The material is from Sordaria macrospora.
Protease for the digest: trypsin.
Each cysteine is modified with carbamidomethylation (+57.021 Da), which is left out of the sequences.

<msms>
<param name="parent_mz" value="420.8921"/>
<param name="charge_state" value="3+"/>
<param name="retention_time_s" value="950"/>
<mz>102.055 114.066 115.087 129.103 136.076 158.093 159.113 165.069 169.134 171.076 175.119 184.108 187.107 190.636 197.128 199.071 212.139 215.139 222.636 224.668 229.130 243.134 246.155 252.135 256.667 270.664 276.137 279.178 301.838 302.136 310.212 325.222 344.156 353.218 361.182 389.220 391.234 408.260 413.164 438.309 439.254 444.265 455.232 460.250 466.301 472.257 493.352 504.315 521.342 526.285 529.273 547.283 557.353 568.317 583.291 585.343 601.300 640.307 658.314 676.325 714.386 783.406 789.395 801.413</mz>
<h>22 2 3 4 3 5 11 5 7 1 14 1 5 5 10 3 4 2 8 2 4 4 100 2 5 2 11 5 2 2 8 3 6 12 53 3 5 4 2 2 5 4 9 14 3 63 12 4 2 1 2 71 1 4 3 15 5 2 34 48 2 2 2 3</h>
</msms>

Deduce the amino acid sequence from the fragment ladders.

The 3+ precursor ion, m/z 420.8921, has neutral mass 1259.654 Da.

The y-ion series, read from the C-terminus, with a start of 19.018 (water plus a proton):
y1 175.119: +156.101 = R
y2 246.155: +71.036 = A
y3 361.182: +115.027 = D
y4 460.250: +99.068 = V
y5 547.283: +87.033 = S
y6 676.325: +129.042 = E
Taking the last y ion from MH+ leaves 584.34 = a stretch that the mass alone does not identify

b ions read from the N-terminal end; the starting point is a proton (1.007):
b2 276.137: +275.130 = a gap that could be F + Q, or K + M(+15.99)
b4 472.257: +196.120 = a gap that could be P + V
b5 585.343: +113.086 = L/I
b6 714.386: +129.043 = E
b7 801.413: +87.027 = S

That gives [275.130][196.120]LESVDAR; these steps do not settle the rest. I and L are not distinguished.

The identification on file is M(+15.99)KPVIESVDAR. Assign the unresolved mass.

Gap 275.130 -> M(+15.99)K (275.130)
Gap 196.120 -> PV (196.121)
Calculated mass 1259.654 Da; observed 1259.654 Da.

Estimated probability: 99%
Marked peaks:
* 102.055 = Imm-E
* 158.093 = y1-NH3
* 159.113 = int. SV-CO
* 169.134 = int. PV-CO
* 175.119 = y1
* 187.107 = int. SV
* 197.128 = int. PV
* 212.139 = b2-CH4SO
* 215.139 = int. IE-CO
* 229.130 = y2-NH3
* 243.134 = int. IE
* 246.155 = y2
* 276.137 = b2
* 302.136 = int. SVD
* 310.212 = int. PVI
* 325.222 = int. KPV
* 344.156 = y3-NH3
* 361.182 = y3
* 408.260 = b4-CH4SO
* 438.309 = int. KPVI
* 439.254 = int. PVIE
* 444.265 = a4
* 455.232 = b4-NH3
* 460.250 = y4
* 472.257 = b4
* 521.342 = b5-CH4SO
* 526.285 = int. PVIES
* 529.273 = y5-H2O
* 547.283 = y5
* 568.317 = b5-NH3
* 585.343 = b5
* 658.314 = y6-H2O
* 676.325 = y6
* 714.386 = b6
* 783.406 = b7-H2O
* 801.413 = b7